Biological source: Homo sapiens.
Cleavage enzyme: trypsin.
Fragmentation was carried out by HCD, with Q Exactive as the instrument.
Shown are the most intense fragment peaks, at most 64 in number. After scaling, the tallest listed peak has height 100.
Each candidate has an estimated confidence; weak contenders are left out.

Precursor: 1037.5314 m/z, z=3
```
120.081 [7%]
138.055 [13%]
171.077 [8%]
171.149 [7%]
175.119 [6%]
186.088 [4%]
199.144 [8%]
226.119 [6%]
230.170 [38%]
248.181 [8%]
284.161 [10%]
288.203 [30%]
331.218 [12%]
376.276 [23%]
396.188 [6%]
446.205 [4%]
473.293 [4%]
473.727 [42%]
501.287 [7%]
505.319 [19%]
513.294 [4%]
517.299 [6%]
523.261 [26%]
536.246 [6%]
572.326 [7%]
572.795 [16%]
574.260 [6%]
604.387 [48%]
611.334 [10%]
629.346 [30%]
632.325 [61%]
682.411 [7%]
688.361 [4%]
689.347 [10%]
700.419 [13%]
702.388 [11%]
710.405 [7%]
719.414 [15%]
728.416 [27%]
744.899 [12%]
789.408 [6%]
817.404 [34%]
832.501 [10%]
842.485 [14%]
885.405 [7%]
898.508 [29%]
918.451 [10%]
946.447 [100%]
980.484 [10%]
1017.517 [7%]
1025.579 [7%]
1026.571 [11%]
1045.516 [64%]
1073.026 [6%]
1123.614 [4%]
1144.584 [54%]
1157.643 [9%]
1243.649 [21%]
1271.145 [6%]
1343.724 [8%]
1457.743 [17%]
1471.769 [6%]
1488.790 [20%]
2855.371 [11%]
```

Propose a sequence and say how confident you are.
{"[+229.1629]-TWDGQEVVVVDTPSFNQM[+15.9949]LDVEK[+229.1629]": "99%"}

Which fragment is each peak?
mz,ion
946.447,b6
1045.516,b7
632.325,b3
1144.584,b8
604.387,y3
230.170,whole tag
817.404,b5
376.276,y1
1243.649,b9
1488.790,y11-CH4SO
505.319,y2
1457.743,b11
719.414,y4
331.218,b1
702.388,y4-NH3
832.501,y5
918.451,a6
689.347,b4
1157.643,y8-CH4SO
199.144,int. VV
120.081,immonium F
171.149,int. VV-CO
1017.517,a7
789.408,a5
517.299,b2
574.260,int. PSFNQ
186.088,int. GQ
446.205,int. PSFN

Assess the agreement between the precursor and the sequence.
Theory gives m/z 1037.5301; the error is then +1.3 ppm.

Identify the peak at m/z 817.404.
Ion: b5. m/z: 817.404. Corresponds to the first 5 residues (TWDGQ), charge 1+.

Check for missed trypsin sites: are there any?
The peptide contains none.

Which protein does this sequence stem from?
GTPase IMAP family member 8 (GIMAP8, Q8ND71), residues 483 to 505.